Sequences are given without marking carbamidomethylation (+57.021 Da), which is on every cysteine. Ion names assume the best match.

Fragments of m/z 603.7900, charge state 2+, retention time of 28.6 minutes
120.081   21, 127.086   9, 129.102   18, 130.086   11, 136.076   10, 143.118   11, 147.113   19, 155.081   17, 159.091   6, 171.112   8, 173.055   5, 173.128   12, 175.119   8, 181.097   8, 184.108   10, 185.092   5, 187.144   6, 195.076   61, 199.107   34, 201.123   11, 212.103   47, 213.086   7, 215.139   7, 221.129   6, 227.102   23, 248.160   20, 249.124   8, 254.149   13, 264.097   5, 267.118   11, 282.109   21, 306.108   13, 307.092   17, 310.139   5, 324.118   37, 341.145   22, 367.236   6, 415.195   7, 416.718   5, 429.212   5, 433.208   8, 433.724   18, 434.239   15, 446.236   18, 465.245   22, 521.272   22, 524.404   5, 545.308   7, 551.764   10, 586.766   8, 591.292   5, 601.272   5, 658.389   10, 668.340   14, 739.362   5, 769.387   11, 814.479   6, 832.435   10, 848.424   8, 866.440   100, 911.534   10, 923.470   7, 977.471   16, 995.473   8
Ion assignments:
147.113  y1 +K
248.160  y2 +T
434.239  y3 +W
521.272  y4 +S
668.340  y5 +F
769.387  y6 +T
866.440  y7 +P
433.724  y7(2+)
995.473  y8 +E
212.103  b2 +NP
341.145  b3 +E
129.102  y1-H2O
130.086  y1-NH3
848.424  y7-H2O
977.471  y8-H2O
195.076  b2-NH3
324.118  b3-NH3
184.108  a2
171.112  PT-CO internal
181.097  PT-H2O internal
199.107  PT internal
221.129  TF-CO internal
227.102  PE internal
249.124  TF internal
433.208  PTFS internal
120.081  immonium F
159.091  immonium W
Call: NPEPTFSWTK - 90%
Modified residues: none | Calculated monoisotopic mass: 1205.5717 Da | Precursor mass error: -5.2 ppm | Share of listed intensity explained: 63% | Protein match: Neural cell adhesion molecule L1-like protein (CHL1, O00533) | Measured neutral mass: 1205.565 Da

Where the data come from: Origin (species): Homo sapiens. Experimental condition: material: urine; clinical group: healthy; extract: protein fraction (ultrafiltration retentate, digested); fraction: fraction 3-5; method: LC-MS/MS, Q Exactive. Acquired with HCD fragmentation.